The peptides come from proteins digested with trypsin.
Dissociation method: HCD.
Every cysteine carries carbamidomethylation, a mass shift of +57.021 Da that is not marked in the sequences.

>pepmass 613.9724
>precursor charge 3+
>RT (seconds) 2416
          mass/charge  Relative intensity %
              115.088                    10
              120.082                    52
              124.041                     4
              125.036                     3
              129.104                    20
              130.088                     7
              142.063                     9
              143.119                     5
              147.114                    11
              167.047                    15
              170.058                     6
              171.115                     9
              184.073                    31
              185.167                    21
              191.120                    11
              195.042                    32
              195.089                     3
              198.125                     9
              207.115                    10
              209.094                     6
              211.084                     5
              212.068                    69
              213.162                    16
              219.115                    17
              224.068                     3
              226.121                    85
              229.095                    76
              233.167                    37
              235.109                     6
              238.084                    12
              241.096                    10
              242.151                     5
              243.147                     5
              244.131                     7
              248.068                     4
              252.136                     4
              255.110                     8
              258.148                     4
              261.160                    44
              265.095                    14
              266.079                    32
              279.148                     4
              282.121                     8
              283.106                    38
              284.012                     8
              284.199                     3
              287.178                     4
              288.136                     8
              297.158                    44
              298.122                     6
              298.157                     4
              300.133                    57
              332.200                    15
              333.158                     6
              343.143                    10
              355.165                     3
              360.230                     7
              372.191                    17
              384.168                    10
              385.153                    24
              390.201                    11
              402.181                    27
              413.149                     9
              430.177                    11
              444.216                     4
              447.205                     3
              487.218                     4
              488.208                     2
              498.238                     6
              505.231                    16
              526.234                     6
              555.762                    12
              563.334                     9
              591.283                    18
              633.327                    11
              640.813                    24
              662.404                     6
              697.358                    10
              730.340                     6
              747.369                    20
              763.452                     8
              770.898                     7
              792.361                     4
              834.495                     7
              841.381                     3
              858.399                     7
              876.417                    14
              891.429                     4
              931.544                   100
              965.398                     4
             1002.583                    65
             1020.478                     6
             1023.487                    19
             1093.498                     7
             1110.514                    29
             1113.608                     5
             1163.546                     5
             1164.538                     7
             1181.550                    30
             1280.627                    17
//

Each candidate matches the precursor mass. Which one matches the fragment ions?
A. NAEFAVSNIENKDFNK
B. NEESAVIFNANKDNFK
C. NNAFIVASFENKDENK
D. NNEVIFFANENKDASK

Choice C (NNAFIVASFENKDENK). b and y ions matched to peaks: 2 for A, 1 for B, 19 for C and 2 for D.

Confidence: 0.99
Assignments: y1 (147.114); y2 (261.160); y3 (390.201); y4 (505.231); y5 (633.327); y6 (747.369); y7 (876.417); y8 (1023.487); y9 (1110.514); y9++ (555.762); y10 (1181.550); y10++ (591.283); y11 (1280.627); y11++ (640.813); y12++ (697.358); y13++ (770.898); b2 (229.095); b3 (300.133); b4 (447.205); y1-H2O (129.104); y1-NH3 (130.088); y2-H2O (243.147); y2-NH3 (244.131); y3-H2O (372.191); y4-H2O (487.218); y4-NH3 (488.208); y6-NH3 (730.340); y7-H2O (858.399); y9-NH3 (1093.498); y10-H2O (1163.546); y10-NH3 (1164.538); b2-H2O (211.084); b2-NH3 (212.068); b3-H2O (282.121); b3-NH3 (283.106); b4-NH3 (430.177); internal VA-CO (143.119); internal VA (171.115); internal IV-CO (185.167); internal AF-CO (191.120); internal SF-CO (207.115); internal IV (213.162); internal AF (219.115); internal SF (235.109); internal VAS (258.148); internal IVA (284.199); internal AFI (332.200); internal NAF (333.158); internal FIV (360.230); Imm-F (120.082)